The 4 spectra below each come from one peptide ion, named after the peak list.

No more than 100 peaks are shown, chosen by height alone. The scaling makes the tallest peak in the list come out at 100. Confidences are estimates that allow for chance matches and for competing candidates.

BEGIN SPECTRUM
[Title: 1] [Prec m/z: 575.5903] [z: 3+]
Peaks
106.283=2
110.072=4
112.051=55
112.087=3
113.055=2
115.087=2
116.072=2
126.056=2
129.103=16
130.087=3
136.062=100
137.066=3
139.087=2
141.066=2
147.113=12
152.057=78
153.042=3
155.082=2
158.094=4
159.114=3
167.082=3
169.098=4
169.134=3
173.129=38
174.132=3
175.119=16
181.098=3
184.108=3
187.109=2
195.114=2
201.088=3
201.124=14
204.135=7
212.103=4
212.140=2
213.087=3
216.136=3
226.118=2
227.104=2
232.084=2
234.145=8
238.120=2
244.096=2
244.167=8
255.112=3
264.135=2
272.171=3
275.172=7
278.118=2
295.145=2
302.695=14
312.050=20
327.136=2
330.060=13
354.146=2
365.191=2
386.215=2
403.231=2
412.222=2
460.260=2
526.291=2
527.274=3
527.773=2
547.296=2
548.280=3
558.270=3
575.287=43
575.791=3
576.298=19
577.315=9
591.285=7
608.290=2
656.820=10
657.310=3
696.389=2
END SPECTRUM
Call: SLNPPDSKQS[Phospho]PEMSK
Chance of being right: 0.95
Other contenders: SLNPPDS[Phospho]KQSPEMSK (prob. 0.05)
These differ only in where the modification sits.
Calculated monoisotopic mass: 1723.7488 Da
Ion assignments for the leading candidate:
129.103: y1-H2O
130.087: y1-NH3
147.113: y1
173.129: a2
174.132: a2+i
201.124: b2
216.136: y2-H2O
234.145: y2
365.191: y3
412.222: b4
591.285: y5
608.290: y11-H3PO4^2
656.820: y12-H3PO4^2

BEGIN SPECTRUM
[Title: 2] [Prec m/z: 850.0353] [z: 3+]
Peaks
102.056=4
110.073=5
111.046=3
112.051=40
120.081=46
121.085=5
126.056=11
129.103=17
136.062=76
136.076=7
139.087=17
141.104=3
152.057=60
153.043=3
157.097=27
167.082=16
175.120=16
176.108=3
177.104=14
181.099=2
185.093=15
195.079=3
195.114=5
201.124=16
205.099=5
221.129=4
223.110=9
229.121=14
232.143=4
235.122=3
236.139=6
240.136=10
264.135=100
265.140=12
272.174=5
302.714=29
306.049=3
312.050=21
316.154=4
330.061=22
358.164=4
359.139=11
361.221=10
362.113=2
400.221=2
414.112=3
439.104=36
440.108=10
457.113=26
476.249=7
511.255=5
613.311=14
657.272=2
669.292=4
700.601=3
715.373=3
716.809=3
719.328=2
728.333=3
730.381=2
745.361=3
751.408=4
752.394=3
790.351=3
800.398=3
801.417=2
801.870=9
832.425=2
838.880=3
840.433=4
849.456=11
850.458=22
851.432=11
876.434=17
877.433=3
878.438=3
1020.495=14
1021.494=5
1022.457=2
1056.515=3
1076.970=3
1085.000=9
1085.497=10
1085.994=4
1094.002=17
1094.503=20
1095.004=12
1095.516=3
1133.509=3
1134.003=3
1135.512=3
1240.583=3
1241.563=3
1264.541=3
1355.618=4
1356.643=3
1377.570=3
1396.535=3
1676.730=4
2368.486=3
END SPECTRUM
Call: S[Phospho]PPPPTSQPHSGYDGSPYQQQGR
Chance of being right: 0.95
Other contenders: none close
Calculated monoisotopic mass: 2547.0816 Da
Ion assignments:
110.073: Imm-H
136.076: Imm-Y
167.082: b2-H3PO4
175.120: y1
232.143: y2
264.135: b3-H3PO4
265.140: b3-H3PO4+i
362.113: b3
511.255: internal PPTSQ
657.272: b6
669.292: y12-H2O^2
790.351: y14^2
838.880: y15^2
876.434: y7
877.433: y7+i
878.438: y7+2i
1020.495: y9
1021.494: y9+i
1085.000: y20-H2O^2
1085.497: y20-H2O^2+i
1085.994: y20-H2O^2+2i
1094.002: y20^2
1094.503: y20^2+i
1095.004: y20^2+2i
1133.509: y21-H2O^2
1134.003: y21-H2O^2+i
1135.512: y10
1355.618: y12
1396.535: b13-NH3
1676.730: y15

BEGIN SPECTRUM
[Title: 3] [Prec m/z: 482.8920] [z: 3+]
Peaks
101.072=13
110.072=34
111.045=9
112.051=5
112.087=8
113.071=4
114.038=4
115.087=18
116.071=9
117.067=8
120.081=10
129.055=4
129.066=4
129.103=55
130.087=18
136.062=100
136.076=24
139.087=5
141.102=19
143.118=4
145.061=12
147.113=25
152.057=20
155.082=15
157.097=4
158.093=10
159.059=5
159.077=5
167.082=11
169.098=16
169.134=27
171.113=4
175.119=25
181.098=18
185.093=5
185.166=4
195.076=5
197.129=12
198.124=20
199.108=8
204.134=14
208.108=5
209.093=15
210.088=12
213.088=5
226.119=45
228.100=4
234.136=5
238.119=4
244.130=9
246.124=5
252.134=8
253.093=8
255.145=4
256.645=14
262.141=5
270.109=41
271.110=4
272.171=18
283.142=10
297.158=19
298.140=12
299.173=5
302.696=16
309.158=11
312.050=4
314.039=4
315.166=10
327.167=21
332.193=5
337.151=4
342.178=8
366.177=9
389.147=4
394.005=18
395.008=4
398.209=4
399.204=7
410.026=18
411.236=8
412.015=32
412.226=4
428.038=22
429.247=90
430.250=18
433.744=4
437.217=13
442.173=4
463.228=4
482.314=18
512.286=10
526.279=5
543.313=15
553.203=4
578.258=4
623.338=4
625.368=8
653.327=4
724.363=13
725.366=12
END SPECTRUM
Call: ASS[Phospho]VQPGDPVPQGK
Chance of being right: 0.95
Other contenders: AS[Phospho]SVQPGDPVPQGK (prob. 0.05)
These differ only in where the modification sits.
Calculated monoisotopic mass: 1445.6552 Da
Ion assignments for the leading candidate:
101.072: Imm-Q
129.103: y1-H2O
130.087: y1-NH3
147.113: y1
159.077: b2
204.134: y2
228.100: b3-H3PO4
315.166: y3-NH3
327.167: b4-H3PO4
332.193: y3
411.236: y4-H2O
429.247: y4
430.250: y4+i
553.203: b5
625.368: y6

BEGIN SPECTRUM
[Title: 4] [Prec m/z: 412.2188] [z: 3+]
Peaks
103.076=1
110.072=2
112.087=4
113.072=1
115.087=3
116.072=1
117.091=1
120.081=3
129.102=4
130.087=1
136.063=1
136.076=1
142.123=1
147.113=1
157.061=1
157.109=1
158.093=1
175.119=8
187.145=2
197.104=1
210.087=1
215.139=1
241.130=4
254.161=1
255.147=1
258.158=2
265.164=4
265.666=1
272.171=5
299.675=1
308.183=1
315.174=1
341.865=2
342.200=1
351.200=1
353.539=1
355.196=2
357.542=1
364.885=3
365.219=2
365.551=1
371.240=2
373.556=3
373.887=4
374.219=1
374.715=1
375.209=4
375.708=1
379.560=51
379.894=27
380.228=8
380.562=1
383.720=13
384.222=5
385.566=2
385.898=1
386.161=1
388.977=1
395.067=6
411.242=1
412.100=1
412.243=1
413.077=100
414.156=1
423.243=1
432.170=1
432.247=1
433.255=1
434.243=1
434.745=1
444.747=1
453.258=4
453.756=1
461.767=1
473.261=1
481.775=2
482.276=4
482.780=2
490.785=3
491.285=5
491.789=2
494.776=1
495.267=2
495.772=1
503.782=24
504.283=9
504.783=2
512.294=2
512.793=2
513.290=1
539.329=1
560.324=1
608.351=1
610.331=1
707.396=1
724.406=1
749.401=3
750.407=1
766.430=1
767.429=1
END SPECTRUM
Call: ITRPAS[Phospho]TRPR
Chance of being right: 0.95
Other contenders: none close
Calculated monoisotopic mass: 1233.6343 Da
Ion assignments:
112.087: Imm-R-NH3
157.109: y1-H2O
158.093: y1-NH3
175.119: y1
187.145: a2
215.139: b2
254.161: y2-H2O
255.147: y2-NH3
258.158: internal TR
265.164: y4^2
265.666: y4^2+i
272.171: y2
299.675: y5-H3PO4^2
371.240: b3
379.560: prec-H3PO4^3
379.894: prec-H3PO4^3+i
380.228: prec-H3PO4^3+2i
380.562: prec-H3PO4^3+3i
383.720: y7-H3PO4^2
384.222: y7-H3PO4^2+i
461.767: y8-H3PO4^2
481.775: b9-H3PO4^2
512.294: y4-NH3
539.329: b5
608.351: b6-H3PO4
766.430: y7-H3PO4
767.429: y7-H3PO4+i

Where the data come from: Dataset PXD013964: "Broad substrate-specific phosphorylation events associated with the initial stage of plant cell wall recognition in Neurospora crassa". Sample species: Neurospora crassa. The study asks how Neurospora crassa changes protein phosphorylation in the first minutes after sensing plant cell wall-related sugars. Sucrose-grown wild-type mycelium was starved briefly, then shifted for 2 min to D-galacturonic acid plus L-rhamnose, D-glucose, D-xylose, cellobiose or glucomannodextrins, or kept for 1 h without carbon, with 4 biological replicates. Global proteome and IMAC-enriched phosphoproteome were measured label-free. Proteolytic enzyme: trypsin. These spectra were measured on Q Exactive.